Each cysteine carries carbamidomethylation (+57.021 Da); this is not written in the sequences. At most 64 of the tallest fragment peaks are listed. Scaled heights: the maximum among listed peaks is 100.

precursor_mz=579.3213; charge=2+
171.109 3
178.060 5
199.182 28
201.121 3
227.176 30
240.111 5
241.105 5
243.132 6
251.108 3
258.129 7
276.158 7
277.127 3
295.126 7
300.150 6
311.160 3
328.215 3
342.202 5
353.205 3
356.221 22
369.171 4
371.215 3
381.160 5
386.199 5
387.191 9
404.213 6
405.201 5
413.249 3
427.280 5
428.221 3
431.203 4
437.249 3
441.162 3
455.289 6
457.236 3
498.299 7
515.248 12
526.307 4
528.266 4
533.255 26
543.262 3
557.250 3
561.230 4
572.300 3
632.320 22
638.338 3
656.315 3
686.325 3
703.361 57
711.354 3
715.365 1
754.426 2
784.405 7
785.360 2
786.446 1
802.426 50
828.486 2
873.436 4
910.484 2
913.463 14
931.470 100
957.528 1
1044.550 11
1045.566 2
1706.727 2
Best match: LLEVAVEQEK
Chance of being right: 99%
Theoretical neutral mass: 1156.6340 Da
Error: -5.1 ppm
Explained intensity: 75%
Bond coverage: 8 of 9
Neutral mass: 1156.628 Da
Fragment matches:
mz,ion
931.470,y8
703.361,y6
802.426,y7
227.176,b2
199.182,a2
533.255,y4
356.221,b3
632.320,y5
913.463,y8-H2O
515.248,y4-H2O
1044.550,y9
387.191,y3-NH3
276.158,y2
784.405,y7-H2O
404.213,y3
243.132,int LE
455.289,b4
386.199,y3-H2O
342.202,int LEV
457.236,y8-H2O++
686.325,y6-NH3
754.426,b7

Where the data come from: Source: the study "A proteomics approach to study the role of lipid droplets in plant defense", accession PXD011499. Origin (species): Arabidopsis thaliana. Conditions of this sample: material: leaf lipid droplets. The peptides come from proteins digested with trypsin. Source instrument: TripleTOF 5600.